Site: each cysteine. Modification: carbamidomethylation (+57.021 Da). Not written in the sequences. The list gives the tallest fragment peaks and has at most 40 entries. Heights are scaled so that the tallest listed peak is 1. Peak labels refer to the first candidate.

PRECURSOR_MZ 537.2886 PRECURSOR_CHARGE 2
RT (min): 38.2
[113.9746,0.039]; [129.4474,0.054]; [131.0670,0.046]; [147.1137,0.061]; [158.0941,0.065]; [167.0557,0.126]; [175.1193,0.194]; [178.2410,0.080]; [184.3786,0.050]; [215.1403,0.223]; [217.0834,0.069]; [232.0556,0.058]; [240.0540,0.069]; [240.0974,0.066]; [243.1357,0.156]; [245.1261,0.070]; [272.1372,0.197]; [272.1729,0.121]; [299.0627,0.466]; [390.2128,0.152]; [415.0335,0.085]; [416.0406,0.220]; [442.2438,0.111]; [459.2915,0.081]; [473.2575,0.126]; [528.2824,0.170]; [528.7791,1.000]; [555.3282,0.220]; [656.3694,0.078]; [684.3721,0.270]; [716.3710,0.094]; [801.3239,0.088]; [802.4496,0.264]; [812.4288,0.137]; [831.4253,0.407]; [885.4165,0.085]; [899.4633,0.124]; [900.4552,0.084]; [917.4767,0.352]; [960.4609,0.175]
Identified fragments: 175.1193 = y1+ +R, 390.2128 = y3+ +QS, 802.4496 = y7+, 917.4767 = y8+ +D, 272.1372 = b2+ +RD, 442.2438 = b4+ +GL, 555.3282 = b5+ +I, 684.3721 = b6+ +E, 812.4288 = b7+ +Q, 899.4633 = b8+ +S, 158.0941 = y1-NH3+, 245.1261 = y2-NH3+, 900.4552 = y8-NH3+, 528.2824 = prec-H2O++, 528.7791 = prec-NH3++, 215.1403 = int IE-CO, 243.1357 = int IE
ID: RDGLIEQSR 0.99
Formula: C43H76N16O16; Monoisotopic mass: 1072.5625 Da; Precursor error: +0.1 ppm; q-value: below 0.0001; From protein: Probable 4-aminobutyrate aminotransferase, mitochondrial (gta-1, Q21217); Residues: 385-393; Protein's organism: Caenorhabditis elegans

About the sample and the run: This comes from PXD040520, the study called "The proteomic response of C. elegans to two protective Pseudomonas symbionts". Taxon: Caenorhabditis elegans. The proteins underwent trypsin digestion. Fragmentation was carried out by HCD, with Orbitrap Fusion Lumos as the instrument.